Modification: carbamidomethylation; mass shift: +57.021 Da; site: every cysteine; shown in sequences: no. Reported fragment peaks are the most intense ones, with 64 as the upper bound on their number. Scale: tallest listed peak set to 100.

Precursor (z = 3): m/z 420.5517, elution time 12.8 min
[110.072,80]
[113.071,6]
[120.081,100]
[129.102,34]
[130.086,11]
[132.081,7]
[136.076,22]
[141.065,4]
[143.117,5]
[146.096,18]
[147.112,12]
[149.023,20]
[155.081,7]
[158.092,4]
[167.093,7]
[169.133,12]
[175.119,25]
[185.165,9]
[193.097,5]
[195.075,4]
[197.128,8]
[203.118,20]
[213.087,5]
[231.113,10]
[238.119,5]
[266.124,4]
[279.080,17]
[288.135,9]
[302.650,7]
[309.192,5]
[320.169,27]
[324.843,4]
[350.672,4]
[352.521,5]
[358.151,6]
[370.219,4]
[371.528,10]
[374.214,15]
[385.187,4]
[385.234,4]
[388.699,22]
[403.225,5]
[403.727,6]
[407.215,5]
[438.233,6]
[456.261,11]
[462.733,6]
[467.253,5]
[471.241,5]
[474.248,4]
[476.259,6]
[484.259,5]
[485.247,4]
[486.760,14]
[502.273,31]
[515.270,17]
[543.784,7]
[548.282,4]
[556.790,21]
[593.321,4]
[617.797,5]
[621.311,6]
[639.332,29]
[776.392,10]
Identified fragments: 175.119 (y1), 374.214 (y3), 502.273 (y4), 639.332 (y5), 320.169 (y5(2+)), 776.392 (y6), 388.699 (y6(2+)), 438.233 (y7(2+)), 486.760 (y8(2+)), 324.843 (y8(3+)), 515.270 (y9(2+)), 543.784 (y10(2+)), 231.113 (b2), 288.135 (b3), 385.187 (b4), 484.259 (b5), 621.311 (b6), 158.092 (y1-NH3), 485.247 (y4-NH3), 146.096 (a1), 203.118 (a2), 456.261 (a5), 593.321 (a6), 155.081 (internal GP), 169.133 (internal PV-CO), 197.128 (internal PV), 266.124 (internal HQ), 110.072 (immonium H), 120.081 (immonium F)
Interpretation: [Delta:H(2)C(2)]-FGGPVHHQAQR
Probability correct: 85%
Monoisotopic mass: 1258.6319 Da | Error: +1.1 ppm | Intensity explained: 64% | Precursor neutral mass: 1258.633 Da | Order not shown by the fragments: A9-Q10

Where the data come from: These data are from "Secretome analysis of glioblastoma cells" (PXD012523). Organism of origin: Homo sapiens. Conditions of this sample: strain: LN308 glioblastoma cell line; material: conditioned medium (secretome); medium: serum-free DMEM; extract: ethanol-precipitated proteins, tryptic digest. Proteolysis was carried out with trypsin. Acquired on Q Exactive with HCD.